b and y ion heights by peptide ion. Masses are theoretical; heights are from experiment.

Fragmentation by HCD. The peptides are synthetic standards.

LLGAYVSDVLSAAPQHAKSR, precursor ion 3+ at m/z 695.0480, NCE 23
175.119 Th / 49 [y1]
227.175 Th / 3220 [b2]
262.151 Th / 46 [y2]
284.197 Th / 1032 [b3]
355.234 Th / 1139 [b4]
390.246 Th / 42 [y3]
412.230 Th / 212 [y7^2+]
447.749 Th / 104 [y8^2+]
461.283 Th / 35 [y4]
483.267 Th / 65 [y9^2+]
518.297 Th / 466 [b5]
526.783 Th / 237 [y10^2+]
583.325 Th / 262 [y11^2+]
598.342 Th / 37 [y5]
617.366 Th / 383 [b6]
632.860 Th / 283 [y12^2+]
690.373 Th / 614 [y13^2+]
704.398 Th / 51 [b7]
733.889 Th / 2651 [y14^2+]
783.423 Th / 2539 [y15^2+]
823.453 Th / 402 [y7]
864.955 Th / 3452 [y16^2+]
894.490 Th / 152 [y8]
900.474 Th / 782 [y17^2+]
928.984 Th / 9999 [y18^2+]
965.528 Th / 92 [y9]
985.526 Th / 530 [y19^2+]
1052.560 Th / 116 [y10]
1165.644 Th / 64 [y11]

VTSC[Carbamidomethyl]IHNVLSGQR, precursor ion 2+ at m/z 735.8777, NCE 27
175.119 Th / 1387 [y1]
201.123 Th / 611 [b2]
360.199 Th / 1079 [y3]
447.231 Th / 3249 [y4]
448.186 Th / 1400 [b4]
455.746 Th / 1282 [y8^2+]
512.288 Th / 490 [y9^2+]
560.315 Th / 3579 [y5]
561.270 Th / 516 [b5]
592.304 Th / 1365 [y10^2+]
635.820 Th / 8525 [y11^2+]
659.383 Th / 2575 [y6]
686.344 Th / 4934 [y12^2+]
698.329 Th / 2593 [b6]
773.426 Th / 6000 [y7]
812.372 Th / 1838 [b7]
910.485 Th / 9999 [y8]
1023.569 Th / 1877 [y9]
1024.524 Th / 2346 [b9]
1183.600 Th / 649 [y10]
1270.632 Th / 1365 [y11]

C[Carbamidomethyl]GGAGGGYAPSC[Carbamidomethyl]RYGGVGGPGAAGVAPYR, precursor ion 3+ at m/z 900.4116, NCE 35
175.119 Th / 2505 [y1]
218.059 Th / 3032 [b2]
275.081 Th / 9999 [b3]
346.118 Th / 927 [b4]
403.139 Th / 265 [b5]
435.235 Th / 2064 [y3]
479.759 Th / 156 [y10^2+]
506.272 Th / 1573 [y4]
517.182 Th / 162 [b7]
605.341 Th / 450 [y5]
662.362 Th / 1416 [y6]
733.399 Th / 1770 [y7]
802.918 Th / 430 [y17^2+]
804.436 Th / 680 [y8]
861.458 Th / 946 [y9]
882.934 Th / 399 [y18^2+]
926.450 Th / 613 [y19^2+]
958.510 Th / 1714 [y10]
974.976 Th / 6454 [y20^2+]
1010.495 Th / 2798 [y21^2+]
1015.532 Th / 956 [y11]
1072.553 Th / 2824 [y12]
1092.026 Th / 885 [y22^2+]
1120.537 Th / 1146 [y23^2+]
1149.048 Th / 1566 [y24^2+]
1171.622 Th / 440 [y13]
1177.558 Th / 2949 [y25^2+]
1213.077 Th / 669 [y26^2+]
1228.643 Th / 662 [y14]
1241.588 Th / 659 [y27^2+]
1270.098 Th / 310 [y28^2+]
1285.665 Th / 1299 [y15]
1448.728 Th / 929 [y16]

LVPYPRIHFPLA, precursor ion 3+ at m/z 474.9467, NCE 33
203.139 Th / 1319 [y2]
213.160 Th / 5971 [b2]
300.192 Th / 9999 [y3]
447.260 Th / 1620 [y4]
475.782 Th / 1874 [y8^2+]
557.314 Th / 682 [y9^2+]
562.324 Th / 393 [b9^2+]
605.840 Th / 5566 [y10^2+]
950.557 Th / 8529 [y8]
1113.620 Th / 887 [y9]